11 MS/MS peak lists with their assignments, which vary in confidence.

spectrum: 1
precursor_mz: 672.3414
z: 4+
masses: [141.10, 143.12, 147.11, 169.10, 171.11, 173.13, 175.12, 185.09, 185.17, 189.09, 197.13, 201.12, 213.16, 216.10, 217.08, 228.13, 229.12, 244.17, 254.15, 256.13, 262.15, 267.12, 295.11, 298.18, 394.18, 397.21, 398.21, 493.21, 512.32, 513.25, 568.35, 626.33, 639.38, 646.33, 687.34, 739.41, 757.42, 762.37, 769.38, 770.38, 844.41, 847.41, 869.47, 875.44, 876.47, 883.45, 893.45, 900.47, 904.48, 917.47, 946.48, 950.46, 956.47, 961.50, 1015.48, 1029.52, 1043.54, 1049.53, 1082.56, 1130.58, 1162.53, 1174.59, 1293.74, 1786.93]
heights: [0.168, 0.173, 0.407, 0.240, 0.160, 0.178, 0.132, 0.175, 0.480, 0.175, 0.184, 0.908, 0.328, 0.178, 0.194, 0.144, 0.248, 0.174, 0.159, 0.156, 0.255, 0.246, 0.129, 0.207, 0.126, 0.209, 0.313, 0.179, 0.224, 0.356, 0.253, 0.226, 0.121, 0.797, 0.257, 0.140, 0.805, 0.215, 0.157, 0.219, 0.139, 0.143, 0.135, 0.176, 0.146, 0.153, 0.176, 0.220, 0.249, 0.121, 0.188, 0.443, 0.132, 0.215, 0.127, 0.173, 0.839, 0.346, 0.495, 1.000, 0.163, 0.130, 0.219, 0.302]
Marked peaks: 147.11 (y(1)), 298.18 (b(5)-18(2+)), 398.21 (y(3)), 512.32 (b(4)), 513.25 (y(4)), 626.33 (y(5)), 739.41 (y(6)), 757.42 (b(7)), 847.41 (b(23)(3+)), 904.48 (b(8)), 956.47 (y(17)-18(2+)), 961.50 (b(9)), 1082.56 (y(9))
Best match: RLIETSGFGENSEAISQQILN[+0.9840]HNK (0.80); or RLIETSGFGENSEAISQQILNHN[+0.9840]K (0.10)
The doubt is over which residue is modified.
Protein match: Desmoplakin-A (dspa, A0A8M2BID5)

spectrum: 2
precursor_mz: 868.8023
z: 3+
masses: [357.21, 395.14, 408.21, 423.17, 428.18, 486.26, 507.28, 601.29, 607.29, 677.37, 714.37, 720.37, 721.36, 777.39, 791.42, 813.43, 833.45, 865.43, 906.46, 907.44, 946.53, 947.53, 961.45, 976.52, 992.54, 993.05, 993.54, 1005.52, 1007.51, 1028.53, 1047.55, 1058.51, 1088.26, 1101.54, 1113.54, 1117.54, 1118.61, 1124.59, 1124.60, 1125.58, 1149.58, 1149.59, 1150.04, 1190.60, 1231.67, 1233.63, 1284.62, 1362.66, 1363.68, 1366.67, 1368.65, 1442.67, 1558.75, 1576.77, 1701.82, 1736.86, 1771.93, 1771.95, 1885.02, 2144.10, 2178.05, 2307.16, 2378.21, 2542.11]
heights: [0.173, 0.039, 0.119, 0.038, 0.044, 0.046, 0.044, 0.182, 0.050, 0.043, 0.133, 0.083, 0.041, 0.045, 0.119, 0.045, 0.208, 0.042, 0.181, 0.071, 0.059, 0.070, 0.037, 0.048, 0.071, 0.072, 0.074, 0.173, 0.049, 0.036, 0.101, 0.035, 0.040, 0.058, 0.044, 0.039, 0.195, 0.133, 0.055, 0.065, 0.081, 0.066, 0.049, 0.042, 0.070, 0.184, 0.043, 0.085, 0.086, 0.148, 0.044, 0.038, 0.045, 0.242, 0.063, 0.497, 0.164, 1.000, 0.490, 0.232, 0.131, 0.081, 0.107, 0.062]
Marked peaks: 428.18 (PSEN internal), 486.26 (y(4)-18), 720.37 (b(6)), 833.45 (b(7)), 976.52 (y(8)), 992.54 (y(18)(2+)), 1047.55 (y(9)), 1118.61 (y(10)), 1231.67 (y(11)), 1771.95 (y(16)), 1885.02 (y(17)), 2144.10 (y(19)), 2307.16 (y(20)), 2378.21 (y(21))
Best match: ILAYC[+57.0215]VLPSENIIAASK[+57.0215]SLDIEK (0.30); or another sequence or form (0.70)

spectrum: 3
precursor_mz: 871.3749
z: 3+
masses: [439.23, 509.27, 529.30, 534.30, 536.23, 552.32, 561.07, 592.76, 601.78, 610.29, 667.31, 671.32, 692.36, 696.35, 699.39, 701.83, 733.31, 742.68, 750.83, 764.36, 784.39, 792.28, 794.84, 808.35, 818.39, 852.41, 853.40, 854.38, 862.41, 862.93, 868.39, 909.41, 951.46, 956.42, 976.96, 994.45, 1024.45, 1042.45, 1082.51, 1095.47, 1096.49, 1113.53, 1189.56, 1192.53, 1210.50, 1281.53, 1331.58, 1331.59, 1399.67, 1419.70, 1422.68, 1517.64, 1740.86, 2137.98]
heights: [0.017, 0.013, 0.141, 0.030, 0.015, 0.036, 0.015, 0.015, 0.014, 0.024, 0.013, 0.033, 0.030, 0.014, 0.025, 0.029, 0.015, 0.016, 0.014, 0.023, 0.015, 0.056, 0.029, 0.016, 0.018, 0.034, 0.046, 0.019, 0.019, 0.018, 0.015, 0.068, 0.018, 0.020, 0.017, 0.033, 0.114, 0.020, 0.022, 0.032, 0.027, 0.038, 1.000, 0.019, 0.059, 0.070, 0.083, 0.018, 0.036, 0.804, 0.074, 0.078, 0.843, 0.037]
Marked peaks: 529.30 (y(5)), 536.23 (b(9)-18(2+)), 592.76 (b(10)-18(2+)), 692.36 (y(6)), 792.28 (b(6)), 794.84 (b(14)(2+)), 853.40 (y(16)-18(2+)), 862.41 (y(16)(2+)), 909.41 (y(8)), 1024.45 (y(9)), 1095.47 (y(10)), 1210.50 (y(11)), 1281.53 (y(12)), 1331.58 (b(11)), 1517.64 (b(13))
Best match: C[+57.0215]EDC[+57.0215]ARPLSIEADADGC[+57.0215]YPLN[+0.9840]GK (0.85); or another sequence or form (0.15)
Theoretical neutral mass: 2611.0989 Da | Protein match: Zyxin (zyx, F1QC03)

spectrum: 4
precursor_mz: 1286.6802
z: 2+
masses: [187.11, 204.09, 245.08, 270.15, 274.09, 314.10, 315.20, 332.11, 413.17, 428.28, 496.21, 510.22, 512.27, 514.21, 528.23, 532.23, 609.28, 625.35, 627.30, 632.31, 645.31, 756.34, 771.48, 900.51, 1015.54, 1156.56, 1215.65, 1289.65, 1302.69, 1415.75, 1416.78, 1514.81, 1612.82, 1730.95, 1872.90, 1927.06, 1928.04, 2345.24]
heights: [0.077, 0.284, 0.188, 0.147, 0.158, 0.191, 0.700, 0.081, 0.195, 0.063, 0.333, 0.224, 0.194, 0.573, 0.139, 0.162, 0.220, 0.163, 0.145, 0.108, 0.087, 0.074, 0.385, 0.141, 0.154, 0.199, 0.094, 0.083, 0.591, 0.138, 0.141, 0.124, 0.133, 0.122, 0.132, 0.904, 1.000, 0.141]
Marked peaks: 187.11 (SV internal), 245.08 (b(2)), 314.10 (b(3)-18), 315.20 (y(3)), 332.11 (b(3)), 413.17 (b(4)-18), 428.28 (y(4)), 512.27 (PVSEV internal), 514.21 (b(5)-18), 532.23 (b(5)), 625.35 (PVSEVI internal), 627.30 (b(6)-18), 645.31 (b(6)), 771.48 (y(7)), 900.51 (y(8)), 1015.54 (y(9)), 1156.56 (b(11)), 1215.65 (y(11)), 1302.69 (y(12)), 1415.75 (y(13)), 1730.95 (y(16)), 1927.06 (y(18))
Best match: DESVTIPVSEVISSIDEPVFIPAK selected as M+1 (0.99)
Theoretical neutral mass: 2570.3367 Da | Protein match: Si:dkey-164f24.2 (si:dkey-164f24.2, A0A286Y8V3)

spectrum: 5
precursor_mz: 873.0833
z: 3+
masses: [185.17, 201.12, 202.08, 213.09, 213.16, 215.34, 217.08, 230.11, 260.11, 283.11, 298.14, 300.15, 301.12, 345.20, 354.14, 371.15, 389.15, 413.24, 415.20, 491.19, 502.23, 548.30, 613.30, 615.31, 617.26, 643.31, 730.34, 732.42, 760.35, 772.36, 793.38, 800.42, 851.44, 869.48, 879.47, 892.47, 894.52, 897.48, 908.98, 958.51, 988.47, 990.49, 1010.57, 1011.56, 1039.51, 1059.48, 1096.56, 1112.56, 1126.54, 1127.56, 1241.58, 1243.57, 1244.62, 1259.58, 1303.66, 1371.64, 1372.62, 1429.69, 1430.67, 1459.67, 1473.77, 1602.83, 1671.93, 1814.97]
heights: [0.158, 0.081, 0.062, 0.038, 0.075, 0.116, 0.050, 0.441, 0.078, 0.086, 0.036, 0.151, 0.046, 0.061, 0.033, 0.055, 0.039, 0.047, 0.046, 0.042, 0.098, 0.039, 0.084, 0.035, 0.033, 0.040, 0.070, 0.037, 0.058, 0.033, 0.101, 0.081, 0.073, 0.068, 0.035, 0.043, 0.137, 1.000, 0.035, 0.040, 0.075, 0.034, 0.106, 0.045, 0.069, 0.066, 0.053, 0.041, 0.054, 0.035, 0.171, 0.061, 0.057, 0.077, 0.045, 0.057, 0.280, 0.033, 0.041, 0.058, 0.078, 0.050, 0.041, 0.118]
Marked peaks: no ion series assigned
Best match: not identified

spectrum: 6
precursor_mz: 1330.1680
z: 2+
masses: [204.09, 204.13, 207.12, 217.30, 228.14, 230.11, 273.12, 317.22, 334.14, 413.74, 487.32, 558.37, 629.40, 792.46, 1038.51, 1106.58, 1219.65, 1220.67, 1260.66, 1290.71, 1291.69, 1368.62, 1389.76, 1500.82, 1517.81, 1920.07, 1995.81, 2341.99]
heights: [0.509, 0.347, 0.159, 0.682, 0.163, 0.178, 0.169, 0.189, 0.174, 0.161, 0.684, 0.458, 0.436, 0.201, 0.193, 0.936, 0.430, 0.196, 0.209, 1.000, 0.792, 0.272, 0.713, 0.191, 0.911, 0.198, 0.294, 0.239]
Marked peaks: 204.13 (y(2)), 228.14 (NL internal), 317.22 (y(3)), 334.14 (b(3)), 487.32 (y(5)), 558.37 (y(6)), 629.40 (y(7)), 792.46 (y(8)), 1106.58 (y(11)), 1219.65 (y(12)), 1290.71 (y(13)), 1368.62 (b(12)), 1389.76 (y(14)), 1500.82 (y(15)-17), 1517.81 (y(15))
Best match: GEFYNESSNLQVAINEAYAAGLIGK selected as M+1 (0.90)
Theoretical neutral mass: 2657.2973 Da | Protein match: NADH dehydrogenase [ubiquinone] flavoprotein 1, mitochondrial (ndufv1, Q6AZA2)

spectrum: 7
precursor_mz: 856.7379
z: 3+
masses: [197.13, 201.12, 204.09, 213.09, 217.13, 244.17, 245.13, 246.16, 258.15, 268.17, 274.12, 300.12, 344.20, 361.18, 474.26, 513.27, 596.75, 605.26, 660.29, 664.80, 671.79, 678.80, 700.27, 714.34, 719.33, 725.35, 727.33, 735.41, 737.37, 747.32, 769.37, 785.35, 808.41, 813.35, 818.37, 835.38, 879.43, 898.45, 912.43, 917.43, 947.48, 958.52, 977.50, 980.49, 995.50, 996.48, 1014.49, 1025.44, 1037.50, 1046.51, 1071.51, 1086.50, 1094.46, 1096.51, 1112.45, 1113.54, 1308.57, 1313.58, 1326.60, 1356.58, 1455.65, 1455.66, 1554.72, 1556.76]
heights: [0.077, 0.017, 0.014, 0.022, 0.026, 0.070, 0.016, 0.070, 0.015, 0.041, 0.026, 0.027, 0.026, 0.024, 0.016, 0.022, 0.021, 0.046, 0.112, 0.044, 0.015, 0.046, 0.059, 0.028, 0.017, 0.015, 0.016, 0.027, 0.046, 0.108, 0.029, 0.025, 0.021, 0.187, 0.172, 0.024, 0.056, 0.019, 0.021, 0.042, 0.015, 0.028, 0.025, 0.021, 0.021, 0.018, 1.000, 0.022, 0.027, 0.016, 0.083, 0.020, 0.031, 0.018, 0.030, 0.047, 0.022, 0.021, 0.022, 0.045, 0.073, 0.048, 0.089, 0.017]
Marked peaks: 197.13 (VP internal), 213.09 (PD internal), 217.13 (PF-28 internal), 245.13 (PF internal), 246.16 (y(2)), 258.15 (VAS internal), 268.17 (PVA internal), 300.12 (PDS internal), 344.20 (PFV internal), 361.18 (y(3)), 596.75 (b(10)-17(2+)), 605.26 (b(10)(2+)), 660.29 (y(6)), 678.80 (b(11)(2+)), 700.27 (b(5)), 719.33 (b(12)-18(2+)), 747.32 (y(7)), 769.37 (b(13)-17(2+)), 785.35 (a(6)), 813.35 (b(6)), 818.37 (y(8)), 917.43 (y(9)), 996.48 (y(10)-18), 1014.49 (y(10)), 1025.44 (b(8)), 1094.46 (b(9)-18), 1096.51 (y(11)-17), 1112.45 (b(9)), 1113.54 (y(11)), 1356.58 (b(11)), 1455.65 (b(12)), 1554.72 (b(13))
Best match: FNDEH[+57.0215]IPDSPFVVPVASPSDDAR (0.45); or [+57.0215]-FNDEHIPDSPFVVPVASPSDDAR (0.20); or FNDE[+57.0215]HIPDSPFVVPVASPSDDAR (0.10); or another sequence or form (0.25)
The doubt is over which residue is modified.

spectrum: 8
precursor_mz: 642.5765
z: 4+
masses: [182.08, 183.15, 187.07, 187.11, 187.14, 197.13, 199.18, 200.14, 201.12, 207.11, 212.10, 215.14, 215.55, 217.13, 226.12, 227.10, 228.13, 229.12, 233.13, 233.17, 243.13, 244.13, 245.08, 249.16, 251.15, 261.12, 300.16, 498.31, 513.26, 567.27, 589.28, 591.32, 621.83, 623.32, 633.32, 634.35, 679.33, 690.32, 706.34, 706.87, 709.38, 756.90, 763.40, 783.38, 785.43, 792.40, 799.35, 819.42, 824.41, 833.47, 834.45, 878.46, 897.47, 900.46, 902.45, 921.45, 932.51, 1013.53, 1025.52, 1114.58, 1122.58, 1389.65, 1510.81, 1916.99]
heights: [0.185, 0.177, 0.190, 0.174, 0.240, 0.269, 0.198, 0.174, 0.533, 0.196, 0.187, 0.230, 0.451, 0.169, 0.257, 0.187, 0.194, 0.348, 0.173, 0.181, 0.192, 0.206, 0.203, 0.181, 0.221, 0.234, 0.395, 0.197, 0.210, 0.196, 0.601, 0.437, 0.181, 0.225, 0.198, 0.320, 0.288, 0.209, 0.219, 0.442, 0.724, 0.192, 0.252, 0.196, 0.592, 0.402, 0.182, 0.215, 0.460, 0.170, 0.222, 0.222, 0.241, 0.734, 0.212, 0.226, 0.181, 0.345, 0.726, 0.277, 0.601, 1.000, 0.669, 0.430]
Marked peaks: 244.13 (a(3)), 498.31 (y(4)), 785.43 (y(7)), 900.46 (y(8)), 1013.53 (y(9)), 1114.58 (y(10)), 1916.99 (y(17))
Best match: N[+0.9840]GVEIHPSDKFDITIDGMVHTLK (0.70); or NGVEIHPSDKFDITIDGMVHTLK selected as M+1 (0.15)
Deamidation and a 13C precursor both add about 1 Da.
Protein match: Titin isoform X1 (ttn.1, A0AC58GHJ4)

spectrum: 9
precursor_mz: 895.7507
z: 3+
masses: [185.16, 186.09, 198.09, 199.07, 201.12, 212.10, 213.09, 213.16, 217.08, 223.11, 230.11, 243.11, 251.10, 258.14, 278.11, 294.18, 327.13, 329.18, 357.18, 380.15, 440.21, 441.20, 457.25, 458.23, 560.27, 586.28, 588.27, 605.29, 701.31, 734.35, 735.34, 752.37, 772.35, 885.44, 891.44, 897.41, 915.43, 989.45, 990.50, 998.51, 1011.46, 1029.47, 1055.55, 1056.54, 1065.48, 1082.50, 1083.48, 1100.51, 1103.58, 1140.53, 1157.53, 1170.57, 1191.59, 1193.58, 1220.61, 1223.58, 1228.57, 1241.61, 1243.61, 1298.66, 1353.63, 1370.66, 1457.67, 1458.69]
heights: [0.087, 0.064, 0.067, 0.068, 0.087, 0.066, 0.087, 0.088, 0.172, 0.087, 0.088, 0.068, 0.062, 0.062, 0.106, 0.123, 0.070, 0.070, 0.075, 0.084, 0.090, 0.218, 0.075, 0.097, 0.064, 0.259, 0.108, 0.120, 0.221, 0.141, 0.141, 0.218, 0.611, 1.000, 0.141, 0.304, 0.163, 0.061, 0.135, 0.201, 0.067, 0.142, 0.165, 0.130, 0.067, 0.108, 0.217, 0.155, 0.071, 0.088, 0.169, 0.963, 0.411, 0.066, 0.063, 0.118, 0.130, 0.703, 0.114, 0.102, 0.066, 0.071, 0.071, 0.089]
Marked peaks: 186.09 (NA internal), 199.07 (SE-18 internal), 212.10 (b(2)-18), 213.09 (b(2)-17), 217.08 (SE internal), 230.11 (b(2)), 243.11 (NAG internal), 278.11 (YN internal), 294.18 (y(2)), 357.18 (AN[+0.9840]GI internal), 440.21 (b(4)-18), 441.20 (b(4)-17), 457.25 (y(3)), 458.23 (b(4)), 586.28 (y(4)), 588.27 (b(5)-17), 605.29 (b(5)), 701.31 (y(5)), 734.35 (b(6)-18), 735.34 (b(6)-17), 752.37 (b(6)), 772.35 (y(6)), 885.44 (y(7)), 897.41 (b(7)-18), 915.43 (b(7)), 998.51 (y(8)), 1011.46 (b(8)-18), 1029.47 (b(8)), 1055.55 (y(9)), 1082.50 (b(9)-18), 1083.48 (b(9)-17), 1100.51 (b(9)), 1157.53 (b(10)), 1170.57 (y(10)), 1223.58 (y(11)-18), 1228.57 (b(11)), 1241.61 (y(11)), 1353.63 (y(12)-17), 1370.66 (y(12)), 1457.67 (y(13))
Best match: QTLDFFYNAGASEAN[+0.9840]GIIADEYFK (0.98)
Theoretical neutral mass: 2684.2282 Da | Protein match: Carboxylic ester hydrolase (ces3, Q1LUZ9)

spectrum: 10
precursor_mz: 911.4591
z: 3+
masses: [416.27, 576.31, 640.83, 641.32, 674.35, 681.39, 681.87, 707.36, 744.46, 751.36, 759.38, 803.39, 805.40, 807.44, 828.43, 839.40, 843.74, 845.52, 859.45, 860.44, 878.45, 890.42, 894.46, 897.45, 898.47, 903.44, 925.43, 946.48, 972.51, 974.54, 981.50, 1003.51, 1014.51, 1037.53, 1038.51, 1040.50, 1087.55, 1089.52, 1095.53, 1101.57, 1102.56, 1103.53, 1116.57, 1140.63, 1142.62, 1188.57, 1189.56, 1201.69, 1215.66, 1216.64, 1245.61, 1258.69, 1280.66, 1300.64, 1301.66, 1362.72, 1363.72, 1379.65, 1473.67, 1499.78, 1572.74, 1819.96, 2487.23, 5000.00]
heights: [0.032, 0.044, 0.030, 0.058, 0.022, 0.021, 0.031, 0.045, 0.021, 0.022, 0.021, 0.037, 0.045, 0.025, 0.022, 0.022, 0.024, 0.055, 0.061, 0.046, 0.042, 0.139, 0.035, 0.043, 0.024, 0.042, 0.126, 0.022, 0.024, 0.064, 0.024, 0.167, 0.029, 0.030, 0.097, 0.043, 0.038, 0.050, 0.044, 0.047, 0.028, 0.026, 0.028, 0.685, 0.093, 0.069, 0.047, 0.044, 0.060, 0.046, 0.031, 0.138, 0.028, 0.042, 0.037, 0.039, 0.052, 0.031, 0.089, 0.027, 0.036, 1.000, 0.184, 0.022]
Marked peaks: 416.27 (y(3)), 640.83 (b(12)(2+)), 641.32 (b(12)(2+) 13C), 674.35 (y(5)), 803.39 (y(6)), 805.40 (b(15)-18(2+)), 890.42 (y(7)), 981.50 (y(17)-17(2+)), 1003.51 (y(8)), 1037.53 (y(18)-18(2+)), 1038.51 (b(10)), 1102.56 (y(9)), 1280.66 (b(12))
Best match: VLAC[+57.0215]HGLDATLEVFTVLSEEEIQR selected as M+3 (0.90)
Theoretical neutral mass: 2728.3742 Da | Protein match: WD repeat-containing protein 3 isoform X1 (wdr3, A0AC58GD80)

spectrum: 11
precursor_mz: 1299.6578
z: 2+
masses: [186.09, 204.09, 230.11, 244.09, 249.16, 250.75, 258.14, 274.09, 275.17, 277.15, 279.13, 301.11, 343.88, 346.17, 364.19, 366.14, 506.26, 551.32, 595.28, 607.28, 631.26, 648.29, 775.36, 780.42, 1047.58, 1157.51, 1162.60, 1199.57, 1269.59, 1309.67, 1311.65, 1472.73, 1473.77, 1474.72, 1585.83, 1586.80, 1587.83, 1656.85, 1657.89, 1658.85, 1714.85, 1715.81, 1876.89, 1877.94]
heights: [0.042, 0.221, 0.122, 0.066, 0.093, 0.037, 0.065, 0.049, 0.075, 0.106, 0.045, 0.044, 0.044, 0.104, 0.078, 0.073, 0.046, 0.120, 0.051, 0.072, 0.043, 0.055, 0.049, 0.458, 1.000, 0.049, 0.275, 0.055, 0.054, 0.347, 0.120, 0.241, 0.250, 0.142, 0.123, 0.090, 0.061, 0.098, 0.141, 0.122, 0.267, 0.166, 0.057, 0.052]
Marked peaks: 230.11 (TQ internal), 244.09 (NE internal), 249.16 (a(2)), 258.14 (y(2)-17), 275.17 (y(2)), 277.15 (b(2)), 301.11 (NEG internal), 346.17 (b(3)-18), 364.19 (b(3)), 506.26 (TQYL internal), 551.32 (y(4)), 780.42 (y(6)), 1047.58 (y(9)), 1162.60 (y(10)), 1309.67 (y(11)), 1472.73 (y(12)), 1585.83 (y(13)), 1656.85 (y(14))
Best match: IYSLNEGYALYFDPAVTQYLQK selected as M+2 (0.98)
Theoretical neutral mass: 2595.2897 Da | Protein match: Fructose-1,6-bisphosphatase 1a isoform X1 (fbp1a, A0AC58JHQ4)

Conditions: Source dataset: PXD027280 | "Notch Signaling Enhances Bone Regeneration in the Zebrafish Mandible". Source species: Danio rerio. The proteins were cleaved with trypsin. Tandem mass spectra were obtained on Q Exactive HF. Fragment m/z values are singly charged equivalents where a charge could be assigned, and as recorded otherwise.